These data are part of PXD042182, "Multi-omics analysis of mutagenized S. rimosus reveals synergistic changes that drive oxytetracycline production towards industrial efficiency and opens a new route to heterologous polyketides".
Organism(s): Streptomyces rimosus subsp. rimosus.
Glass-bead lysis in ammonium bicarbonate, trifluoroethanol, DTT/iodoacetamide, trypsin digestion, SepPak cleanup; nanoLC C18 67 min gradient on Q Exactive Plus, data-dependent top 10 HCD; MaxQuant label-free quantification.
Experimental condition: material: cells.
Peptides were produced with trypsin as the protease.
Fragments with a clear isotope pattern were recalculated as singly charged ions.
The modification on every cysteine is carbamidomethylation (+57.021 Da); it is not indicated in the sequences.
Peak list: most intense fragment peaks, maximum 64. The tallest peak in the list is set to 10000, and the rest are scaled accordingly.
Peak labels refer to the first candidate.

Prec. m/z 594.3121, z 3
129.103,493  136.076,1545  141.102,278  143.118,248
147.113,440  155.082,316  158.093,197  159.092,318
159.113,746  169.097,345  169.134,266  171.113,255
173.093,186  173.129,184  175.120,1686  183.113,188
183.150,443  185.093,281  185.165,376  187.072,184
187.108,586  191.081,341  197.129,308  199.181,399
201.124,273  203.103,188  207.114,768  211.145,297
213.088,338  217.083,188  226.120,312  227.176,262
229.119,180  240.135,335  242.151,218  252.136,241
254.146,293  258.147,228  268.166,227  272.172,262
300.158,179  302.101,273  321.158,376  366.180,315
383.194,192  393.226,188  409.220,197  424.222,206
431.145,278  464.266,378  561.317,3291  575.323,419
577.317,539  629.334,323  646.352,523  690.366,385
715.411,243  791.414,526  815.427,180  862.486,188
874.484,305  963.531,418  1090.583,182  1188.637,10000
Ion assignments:
m/z 136.076: imm(Y)
m/z 158.093: y1-NH3
m/z 159.113: a2
m/z 169.097: b2-H2O
m/z 175.120: y1
m/z 187.108: b2
m/z 240.135: internal-PAA
m/z 393.226: y3
m/z 464.266: y4
m/z 561.317: y5
m/z 690.366: y6
m/z 791.414: y7
Proposed peptides:
- SVLQTQYGLTEPAAFR: 0.90
Elemental formula: C80H125N21O25
Theoretical neutral mass: 1779.9155 Da
Precursor error: -0.6 ppm
Bonds covered: 7 of 15
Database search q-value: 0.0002
Measured neutral mass: 1779.914 Da
Order not fixed by the main ion series: S1-V2, L3-L9, A14-F15